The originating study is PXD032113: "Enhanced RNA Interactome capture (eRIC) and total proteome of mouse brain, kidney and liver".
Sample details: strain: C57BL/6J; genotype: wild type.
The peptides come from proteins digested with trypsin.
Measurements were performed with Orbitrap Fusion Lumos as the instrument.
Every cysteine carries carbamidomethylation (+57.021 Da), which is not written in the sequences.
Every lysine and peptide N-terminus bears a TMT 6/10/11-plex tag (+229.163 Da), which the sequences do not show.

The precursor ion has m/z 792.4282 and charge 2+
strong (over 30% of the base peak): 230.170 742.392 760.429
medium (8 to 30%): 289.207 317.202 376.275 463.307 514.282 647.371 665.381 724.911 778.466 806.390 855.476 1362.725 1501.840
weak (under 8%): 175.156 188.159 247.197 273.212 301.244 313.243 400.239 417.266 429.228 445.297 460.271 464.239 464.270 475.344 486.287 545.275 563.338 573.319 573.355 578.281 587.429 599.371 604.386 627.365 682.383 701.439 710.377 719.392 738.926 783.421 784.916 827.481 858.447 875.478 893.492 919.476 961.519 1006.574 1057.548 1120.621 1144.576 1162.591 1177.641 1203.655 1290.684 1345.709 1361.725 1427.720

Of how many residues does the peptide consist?
It contains 9 residues.

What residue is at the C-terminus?
Lysine [K].

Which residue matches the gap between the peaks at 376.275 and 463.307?
The observed gap, 87.032, agrees with the residue mass of serine (S), 87.032.

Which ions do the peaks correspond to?
376.275 y1 +K, 463.307 y2 +S, 665.381 y3 +W(ox), 778.466 y4 +L, 893.492 y5 +D, 1006.574 y6 +I, 1120.621 y7 +N, 317.202 b1 +S, 464.239 b2 +M(ox), 578.281 b3 +N, 806.390 b5 +ID, 919.476 b6 +L, 445.297 y2-H2O, 647.371 y3-H2O, 875.478 y5-H2O, 1203.655 y8-CH4SO, 400.239 b2-CH4SO, 514.282 b3-CH4SO, 627.365 b4-CH4SO, 742.392 b5-CH4SO, 855.476 b6-CH4SO, 1057.548 b7-CH4SO, 1144.576 b8-CH4SO, 289.207 a1, 760.429 p-CH4SO++, 783.421 p-H2O++, 230.170 tag ion

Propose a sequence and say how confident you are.
SM(ox)NIDLW(ox)SK [90%]

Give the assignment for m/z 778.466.
That's y4 at m/z 778.466, in other words the last 4 residues (LWSK), charge 1+.

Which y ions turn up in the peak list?
y1, y2, y3, y4, y5, y6 and y7.